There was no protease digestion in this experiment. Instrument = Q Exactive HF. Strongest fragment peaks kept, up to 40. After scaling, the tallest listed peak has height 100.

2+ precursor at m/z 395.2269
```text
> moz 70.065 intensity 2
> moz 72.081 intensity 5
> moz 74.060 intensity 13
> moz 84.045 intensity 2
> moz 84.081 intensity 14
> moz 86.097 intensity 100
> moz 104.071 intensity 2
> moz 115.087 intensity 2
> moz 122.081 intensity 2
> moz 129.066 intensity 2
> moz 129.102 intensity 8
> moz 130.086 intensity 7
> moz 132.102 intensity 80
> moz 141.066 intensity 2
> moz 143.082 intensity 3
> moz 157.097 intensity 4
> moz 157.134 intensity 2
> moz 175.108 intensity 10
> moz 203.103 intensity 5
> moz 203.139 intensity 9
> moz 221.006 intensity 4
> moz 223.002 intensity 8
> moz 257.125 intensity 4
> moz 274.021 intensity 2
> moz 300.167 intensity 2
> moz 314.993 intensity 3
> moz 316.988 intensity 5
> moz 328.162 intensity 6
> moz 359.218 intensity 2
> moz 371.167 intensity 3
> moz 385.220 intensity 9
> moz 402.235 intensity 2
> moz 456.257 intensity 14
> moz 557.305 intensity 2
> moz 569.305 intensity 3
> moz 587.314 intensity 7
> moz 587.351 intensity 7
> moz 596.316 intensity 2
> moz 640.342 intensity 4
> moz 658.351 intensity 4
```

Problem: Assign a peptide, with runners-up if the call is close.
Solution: TTKAAGGAL
P(correct): 98%

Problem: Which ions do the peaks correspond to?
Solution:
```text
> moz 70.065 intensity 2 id ?
> moz 72.081 intensity 5 id ?
> moz 74.060 intensity 13 id a1+
> moz 84.045 intensity 2 id ?
> moz 84.081 intensity 14 id immonium K-NH3
> moz 86.097 intensity 100 id immonium L/I
> moz 104.071 intensity 2 id ?
> moz 115.087 intensity 2 id internal AA-CO
> moz 122.081 intensity 2 id ?
> moz 129.066 intensity 2 id internal AG
> moz 129.102 intensity 8 id ?
> moz 130.086 intensity 7 id ?
> moz 132.102 intensity 80 id y1+
> moz 141.066 intensity 2 id ?
> moz 143.082 intensity 3 id internal AA
> moz 157.097 intensity 4 id ?
> moz 157.134 intensity 2 id ?
> moz 175.108 intensity 10 id a2+
> moz 203.103 intensity 5 id b2+
> moz 203.139 intensity 9 id y2+
> moz 221.006 intensity 4 id ?
> moz 223.002 intensity 8 id ?
> moz 257.125 intensity 4 id internal AAGG
> moz 274.021 intensity 2 id ?
> moz 300.167 intensity 2 id ?
> moz 314.993 intensity 3 id ?
> moz 316.988 intensity 5 id ?
> moz 328.162 intensity 6 id ?
> moz 359.218 intensity 2 id ?
> moz 371.167 intensity 3 id ?
> moz 385.220 intensity 9 id ?
> moz 402.235 intensity 2 id b4+
> moz 456.257 intensity 14 id ?
> moz 557.305 intensity 2 id ?
> moz 569.305 intensity 3 id b7-H2O+
> moz 587.314 intensity 7 id b7+
> moz 587.351 intensity 7 id y7+
> moz 596.316 intensity 2 id ?
> moz 640.342 intensity 4 id b8-H2O+
> moz 658.351 intensity 4 id b8+
```

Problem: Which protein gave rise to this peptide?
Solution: Signal transducer CD24 (CD24, P25063, Homo sapiens), residues 54 to 62.